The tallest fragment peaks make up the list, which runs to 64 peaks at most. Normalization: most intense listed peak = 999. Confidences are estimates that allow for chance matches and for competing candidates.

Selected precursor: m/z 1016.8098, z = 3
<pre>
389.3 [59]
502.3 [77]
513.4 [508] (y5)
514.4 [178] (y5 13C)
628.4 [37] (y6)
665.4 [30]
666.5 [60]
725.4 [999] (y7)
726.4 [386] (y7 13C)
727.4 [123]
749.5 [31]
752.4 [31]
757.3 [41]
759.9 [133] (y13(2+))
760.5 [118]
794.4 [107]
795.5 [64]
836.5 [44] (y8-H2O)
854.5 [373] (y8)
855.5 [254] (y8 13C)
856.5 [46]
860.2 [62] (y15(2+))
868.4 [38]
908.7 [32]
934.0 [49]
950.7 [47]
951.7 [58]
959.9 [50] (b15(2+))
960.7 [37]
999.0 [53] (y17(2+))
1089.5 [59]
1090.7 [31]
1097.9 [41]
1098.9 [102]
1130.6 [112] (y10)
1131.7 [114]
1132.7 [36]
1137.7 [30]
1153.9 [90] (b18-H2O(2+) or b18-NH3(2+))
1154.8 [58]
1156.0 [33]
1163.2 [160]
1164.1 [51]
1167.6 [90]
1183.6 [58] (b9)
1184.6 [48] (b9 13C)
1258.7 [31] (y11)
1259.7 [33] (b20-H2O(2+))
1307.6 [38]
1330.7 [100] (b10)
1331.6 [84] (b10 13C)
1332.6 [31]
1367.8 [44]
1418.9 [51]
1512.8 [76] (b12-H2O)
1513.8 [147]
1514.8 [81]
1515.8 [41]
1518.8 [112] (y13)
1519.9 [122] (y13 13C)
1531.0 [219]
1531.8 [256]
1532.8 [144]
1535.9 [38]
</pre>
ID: YVENFMHMMFSLPYQLYEPDPVAAR (90%)
Mods: none
Formula: C141H202N32O38S3
Theoretical neutral mass: 3047.4020 Da
Matched intensity: 57%
Cleavages seen: 10 of 24
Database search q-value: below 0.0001
From protein: Citrate synthase (gltA, U1EUP5)
Protein's organism: Cutibacterium granulosum
Observed mass: 3047.408 Da
Order not fixed by the main ion series: Y1-M8, S11-L12, P13-Y14, L16-Y17, P21-R25

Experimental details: Source species: Cutibacterium granulosum DSM 20700. Protease for the digest: trypsin. The instrument in this experiment was Orbitrap Fusion Lumos; ions were fragmented by CID. Low-resolution MS/MS; allow 0.5 m/z on fragment masses.